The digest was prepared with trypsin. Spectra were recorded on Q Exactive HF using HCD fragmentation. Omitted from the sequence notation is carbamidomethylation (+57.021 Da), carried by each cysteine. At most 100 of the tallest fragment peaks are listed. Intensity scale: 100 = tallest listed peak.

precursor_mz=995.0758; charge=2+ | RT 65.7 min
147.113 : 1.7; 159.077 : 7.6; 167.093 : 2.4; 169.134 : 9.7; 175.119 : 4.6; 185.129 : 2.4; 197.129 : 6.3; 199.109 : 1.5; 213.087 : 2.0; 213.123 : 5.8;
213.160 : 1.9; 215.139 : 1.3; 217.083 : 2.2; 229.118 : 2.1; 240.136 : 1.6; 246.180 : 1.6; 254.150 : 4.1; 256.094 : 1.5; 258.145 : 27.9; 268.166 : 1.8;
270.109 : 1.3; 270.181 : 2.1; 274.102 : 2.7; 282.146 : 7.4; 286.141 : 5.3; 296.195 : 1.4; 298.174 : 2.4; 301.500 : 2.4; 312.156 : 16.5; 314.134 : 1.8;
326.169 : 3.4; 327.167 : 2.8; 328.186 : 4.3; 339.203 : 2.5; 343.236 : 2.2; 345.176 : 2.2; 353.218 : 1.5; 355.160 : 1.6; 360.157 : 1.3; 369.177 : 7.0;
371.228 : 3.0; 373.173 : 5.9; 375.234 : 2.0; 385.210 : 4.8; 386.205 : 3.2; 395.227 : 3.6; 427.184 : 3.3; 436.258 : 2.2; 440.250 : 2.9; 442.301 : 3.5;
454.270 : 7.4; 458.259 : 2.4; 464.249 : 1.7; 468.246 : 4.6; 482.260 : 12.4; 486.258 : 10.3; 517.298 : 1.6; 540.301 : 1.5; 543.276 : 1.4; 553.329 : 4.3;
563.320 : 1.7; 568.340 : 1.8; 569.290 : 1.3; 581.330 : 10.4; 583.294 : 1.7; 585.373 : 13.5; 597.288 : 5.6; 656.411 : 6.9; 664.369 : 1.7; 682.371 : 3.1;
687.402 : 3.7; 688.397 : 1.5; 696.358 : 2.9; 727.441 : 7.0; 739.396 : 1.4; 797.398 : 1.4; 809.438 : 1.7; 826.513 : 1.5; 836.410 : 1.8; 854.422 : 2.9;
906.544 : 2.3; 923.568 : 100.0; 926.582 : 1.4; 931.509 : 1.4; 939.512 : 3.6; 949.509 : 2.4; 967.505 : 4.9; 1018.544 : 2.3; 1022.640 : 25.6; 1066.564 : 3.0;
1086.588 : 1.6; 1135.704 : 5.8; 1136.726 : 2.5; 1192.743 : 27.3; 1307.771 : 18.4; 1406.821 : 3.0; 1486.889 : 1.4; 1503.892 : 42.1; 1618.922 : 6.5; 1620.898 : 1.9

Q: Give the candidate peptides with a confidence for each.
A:
1) TGVLDPVDGLVPVAAPLSIR - 99%

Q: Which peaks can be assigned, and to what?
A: 175.119 -> y(1), 375.234 -> y(3), 585.373 -> y(5), 656.411 -> y(6), 727.441 -> y(7), 826.513 -> y(8), 923.568 -> y(9), 1022.640 -> y(10), 1135.704 -> y(11), 1192.743 -> y(12), 1307.771 -> y(13), 1406.821 -> y(14), 1503.892 -> y(15), 1618.922 -> y(16), 159.077 -> b(2), 258.145 -> b(3), 371.228 -> b(4), 486.258 -> b(5), 682.371 -> b(7), 797.398 -> b(8), 854.422 -> b(9), 967.505 -> b(10), 1066.564 -> b(11), 568.340 -> y(5)-17, 906.544 -> y(9)-17, 1486.889 -> y(15)-17, 240.136 -> b(3)-18, 353.218 -> b(4)-18, 468.246 -> b(5)-18, 664.369 -> b(7)-18, 836.410 -> b(9)-18, 949.509 -> b(10)-18, 343.236 -> a(4), 458.259 -> a(5), 939.512 -> a(10), 169.134 -> int PV-28, 197.129 -> int PV, 213.087 -> int DP, 213.160 -> int VL, 229.118 -> int LD, 268.166 -> int PVA, 270.181 -> int GVL, 286.141 -> int DGL, 296.195 -> int VPV, 298.174 -> int PLS, 312.156 -> int DPV, 326.169 -> int LDP, 328.186 -> int VLD, 339.203 -> int PVAA, 369.177 -> int PVDG, 385.210 -> int GVLD, 427.184 -> int DPVD, 436.258 -> int PVAAP, 482.260 -> int PVDGL, 581.330 -> int PVDGLV